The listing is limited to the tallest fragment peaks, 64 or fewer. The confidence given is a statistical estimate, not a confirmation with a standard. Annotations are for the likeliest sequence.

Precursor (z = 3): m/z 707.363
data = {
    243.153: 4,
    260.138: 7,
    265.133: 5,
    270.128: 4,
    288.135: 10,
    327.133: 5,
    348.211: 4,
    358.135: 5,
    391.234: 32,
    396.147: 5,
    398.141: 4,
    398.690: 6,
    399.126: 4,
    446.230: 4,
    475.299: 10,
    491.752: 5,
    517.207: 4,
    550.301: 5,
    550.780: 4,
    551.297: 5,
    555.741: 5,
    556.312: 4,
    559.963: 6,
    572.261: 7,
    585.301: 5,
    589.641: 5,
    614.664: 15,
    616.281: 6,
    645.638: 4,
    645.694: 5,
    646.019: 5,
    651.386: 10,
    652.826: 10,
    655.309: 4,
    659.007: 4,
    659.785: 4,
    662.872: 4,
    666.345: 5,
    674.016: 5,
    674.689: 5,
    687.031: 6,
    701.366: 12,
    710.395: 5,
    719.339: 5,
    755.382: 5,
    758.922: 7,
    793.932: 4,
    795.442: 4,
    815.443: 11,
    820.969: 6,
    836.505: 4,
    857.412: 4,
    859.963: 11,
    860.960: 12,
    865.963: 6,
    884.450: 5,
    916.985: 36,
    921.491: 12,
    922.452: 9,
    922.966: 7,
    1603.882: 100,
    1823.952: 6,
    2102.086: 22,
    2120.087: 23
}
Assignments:
y3 +PFK: 391.234
y5 +FL: 651.386
y6 +K(cam): 836.505
y7²⁺ +I: 475.299
y11²⁺: 710.395
y13 +PS: 1603.882
y14²⁺ +D: 859.963
y15²⁺ +N: 916.985
b2 +TW: 288.135
b4 +ND: 517.207
y13-NH3²⁺: 793.932
b2-H2O: 270.128
a2: 260.138
p-H2O³⁺: 701.366
p: 2120.087
internal NDP: 327.133
internal PSVQQD: 655.309
Top candidate: TWNDPSVQQDIK(cam)FLPFK [90%]
Calculated mass: 2119.0738 Da
Intensity explained: 49%
Backbone bonds with an ion: 8 of 16
Protein: Endoplasmic reticulum chaperone BiP (Hspa5, P20029)
Position in protein: 103-119
Taxon: Mus musculus
Precursor neutral mass: 2119.067 Da
Stretches of unproven order: T1-W2, P5-S6, V7-D10, F13-L14, P15-K17

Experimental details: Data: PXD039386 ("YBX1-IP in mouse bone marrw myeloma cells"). Species of origin: Mus musculus. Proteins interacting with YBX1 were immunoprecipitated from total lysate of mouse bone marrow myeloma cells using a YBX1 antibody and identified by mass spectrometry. Recorded for this sample: material: bone marrow myeloma cells; treatment: immunoprecipitation with anti-YBX1 antibody; extract: YBX1 immunoprecipitate, in-gel trypsin digest. For digestion, trypsin was used. The instrument was Q Exactive HF, and the fragmentation method was CID.